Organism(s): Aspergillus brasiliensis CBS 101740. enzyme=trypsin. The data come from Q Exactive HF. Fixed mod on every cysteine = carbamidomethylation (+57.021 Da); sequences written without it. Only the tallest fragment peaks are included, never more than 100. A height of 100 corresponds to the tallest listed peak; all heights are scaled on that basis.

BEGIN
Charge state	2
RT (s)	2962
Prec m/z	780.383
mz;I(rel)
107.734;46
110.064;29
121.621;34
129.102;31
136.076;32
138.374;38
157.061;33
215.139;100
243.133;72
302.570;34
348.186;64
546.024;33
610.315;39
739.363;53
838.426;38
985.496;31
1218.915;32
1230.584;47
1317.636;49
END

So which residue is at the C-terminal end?
That is lysine (K).

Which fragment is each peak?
{"348.186": "y4", "610.315": "y6", "739.363": "y7", "838.426": "y8", "985.496": "y9", "1230.584": "y12", "1317.636": "y13", "243.133": "b2", "129.102": "y1-H2O", "215.139": "a2", "136.076": "imm Y"}

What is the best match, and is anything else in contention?
#1 LESSGTFVEYVGSGK, probability 0.99

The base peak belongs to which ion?
m/z 215.139 is identified as a2, representing the first 2 residues (LE), charge 1+, minus CO.

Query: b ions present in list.
b2.

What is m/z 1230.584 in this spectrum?
m/z 1230.584 represents y12, namely the last 12 residues (SGTFVEYVGSGK), charge 1+.

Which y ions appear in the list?
y4, y6, y7, y8, y9, y12 and y13.